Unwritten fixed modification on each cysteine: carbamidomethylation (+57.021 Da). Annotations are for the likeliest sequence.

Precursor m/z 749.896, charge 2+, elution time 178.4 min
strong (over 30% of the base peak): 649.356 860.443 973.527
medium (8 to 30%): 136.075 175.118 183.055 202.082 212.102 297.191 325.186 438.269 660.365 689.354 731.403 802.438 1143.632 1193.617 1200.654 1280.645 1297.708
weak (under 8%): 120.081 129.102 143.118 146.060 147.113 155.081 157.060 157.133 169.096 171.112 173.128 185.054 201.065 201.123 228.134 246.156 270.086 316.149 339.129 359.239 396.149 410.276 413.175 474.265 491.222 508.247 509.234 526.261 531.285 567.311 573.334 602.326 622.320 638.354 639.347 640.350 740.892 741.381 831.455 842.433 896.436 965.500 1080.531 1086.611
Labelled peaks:
  147.113 y1
  731.403 y6
  860.443 y7
  973.527 y8
  1086.611 y9
  169.096 b2
  638.354 b6
  129.102 y1-H2O
  842.433 y7-H2O
  567.311 internal-PDQLL
Top candidate: APDQLLEQKQAEK isolated at M+1
Confidence: good
Modified residues: none; Molecular formula: C64H108N18O23; Monoisotopic mass: 1496.7835 Da; Residues whose order the peaks leave open: A1-P2, D3-Q4, Q8-E12

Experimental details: The proteins had been digested by trypsin. The fragmentation method was HCD, and the measurements were made on Q Exactive.